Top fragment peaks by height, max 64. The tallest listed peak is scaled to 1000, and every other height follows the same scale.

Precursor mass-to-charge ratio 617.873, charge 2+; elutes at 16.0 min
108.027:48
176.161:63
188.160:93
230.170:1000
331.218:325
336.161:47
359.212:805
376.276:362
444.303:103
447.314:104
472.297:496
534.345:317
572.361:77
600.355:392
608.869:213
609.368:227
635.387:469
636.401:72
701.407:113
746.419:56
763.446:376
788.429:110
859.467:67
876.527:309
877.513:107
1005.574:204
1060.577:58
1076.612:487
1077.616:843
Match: (tmt)-EIQTSAK(tmt)
How sure: near certain, 99%
Other contenders: nothing close
Mods: a TMT 6/10/11-plex tag on the N-terminus and a TMT 6/10/11-plex tag on K7; Elemental formula: C48[13C]8H97N11[15N]2O17; Theoretical neutral mass: 1233.7334 Da; Explained intensity: 75%; Bonds covered: 6 of 6; From protein: Cytoskeleton-associated protein 4 (CKAP4, Q07065); Protein's organism: Homo sapiens; Stretches of unproven order: none
What each peak is:
108.027:48 ?
176.161:63 ?
188.160:93 ?
230.170:1000 intact tag
331.218:325 a1
336.161:47 ?
359.212:805 b1
376.276:362 y1
444.303:103 a2
447.314:104 y2
472.297:496 b2
534.345:317 y3
572.361:77 a3
600.355:392 b3
608.869:213 p-H2O(2+)
609.368:227 p-NH3(2+)
635.387:469 y4
636.401:72 ?
701.407:113 b4
746.419:56 y5-NH3
763.446:376 y5
788.429:110 b5
859.467:67 b6
876.527:309 y6
877.513:107 ?
1005.574:204 ?
1060.577:58 ?
1076.612:487 ?
1077.616:843 ?

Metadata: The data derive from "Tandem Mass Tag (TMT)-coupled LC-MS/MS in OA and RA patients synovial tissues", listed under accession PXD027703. The sample comes from Homo sapiens. Conditions of this sample: run type: fraction series; material: synovial tissue; mixed groups: rheumatoid arthritis pools and osteoarthritis pools; extract: high pH reversed-phase peptide fraction. The peptides result from digestion with trypsin. Spectra were acquired by HCD fragmentation; the instrument was Q Exactive.